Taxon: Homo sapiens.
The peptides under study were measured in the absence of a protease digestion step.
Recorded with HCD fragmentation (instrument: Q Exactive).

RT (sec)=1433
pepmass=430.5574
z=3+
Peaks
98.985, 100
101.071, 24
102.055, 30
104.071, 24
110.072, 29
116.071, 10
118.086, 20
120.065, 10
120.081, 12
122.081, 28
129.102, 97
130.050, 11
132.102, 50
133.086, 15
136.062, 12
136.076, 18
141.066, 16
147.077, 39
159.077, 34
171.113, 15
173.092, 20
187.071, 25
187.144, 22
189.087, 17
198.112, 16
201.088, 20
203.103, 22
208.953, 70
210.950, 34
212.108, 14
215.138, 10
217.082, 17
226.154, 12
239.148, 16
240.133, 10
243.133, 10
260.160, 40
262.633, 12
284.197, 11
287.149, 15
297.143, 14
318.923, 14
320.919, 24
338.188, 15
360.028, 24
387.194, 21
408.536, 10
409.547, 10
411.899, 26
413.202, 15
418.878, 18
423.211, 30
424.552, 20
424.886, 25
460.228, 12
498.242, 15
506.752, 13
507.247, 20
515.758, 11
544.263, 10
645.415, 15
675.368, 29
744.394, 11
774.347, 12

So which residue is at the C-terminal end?
That is leucine or isoleucine (L/I).

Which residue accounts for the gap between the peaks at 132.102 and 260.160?
Measured gap 128.058 versus residue mass 128.059: a match to glutamine (Q).

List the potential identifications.
REHTSYKQQL
Probability correct: 99%
Next best: none

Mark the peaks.
ion	m/z
y1	132.102
y2	260.160
b3	423.211
b3^2	212.108
b4^2	262.633
b6	774.347
b8^2	515.758
y2-NH3	243.133
b3-H2O^2	203.103
b5-H2O^2	297.143
b8-H2O^2	506.752
b8-NH3^2	507.247
prec-H2O^3	424.552
prec-NH3^3	424.886
imm Q	101.071
imm E	102.055
imm H	110.072
imm Y	136.076

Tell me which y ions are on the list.
y1 and y2.

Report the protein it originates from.
Structural maintenance of chromosomes protein 2 (SMC2, O95347), residues 831 to 840.

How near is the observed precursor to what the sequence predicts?
Calculated m/z: 430.5581; error: -1.6 ppm.

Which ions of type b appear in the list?
b3, b4, b6 and b8.